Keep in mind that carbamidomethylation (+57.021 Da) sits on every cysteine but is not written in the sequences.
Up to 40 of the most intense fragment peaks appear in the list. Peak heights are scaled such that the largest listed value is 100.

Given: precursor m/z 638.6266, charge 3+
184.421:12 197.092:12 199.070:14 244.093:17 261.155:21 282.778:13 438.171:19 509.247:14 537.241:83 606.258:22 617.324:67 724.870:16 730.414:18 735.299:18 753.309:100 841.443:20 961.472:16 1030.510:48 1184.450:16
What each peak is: y2 +NK 261.155; y5 +DQL 617.324; y6 +I 730.414; y9 +GDQ 1030.510; b4 438.171; b5 +V 537.241; b7 +SE 753.309; b11 1184.450; y7-NH3 841.443; b6-H2O 606.258; b7-H2O 735.299; a5 509.247; int. DQ 244.093
Top hit: HNDAVSEMGDQIDQLNK, 90%
Mods: none | Calculated monoisotopic mass: 1912.8585 Da | Share of listed intensity explained: 85% | Backbone bonds with an ion: 7 of 16 | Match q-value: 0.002 | Precursor neutral mass: 1912.858 Da | Residues whose order the peaks leave open: H1-A4, S6-E7, G9-Q11, D13-L15, N16-K17

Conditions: Comparative proteomics of salivary glands from two phytophagous stink bugs, the invasive brown marmorated stink bug and the native southern green stink bug, to characterise salivary proteins potentially involved in plant-insect interactions. Salivary glands were dissected from mature females of each species and analysed by LC-MS/MS. Peptides were generated by digestion with trypsin. Analysis was carried out on Q Exactive Plus.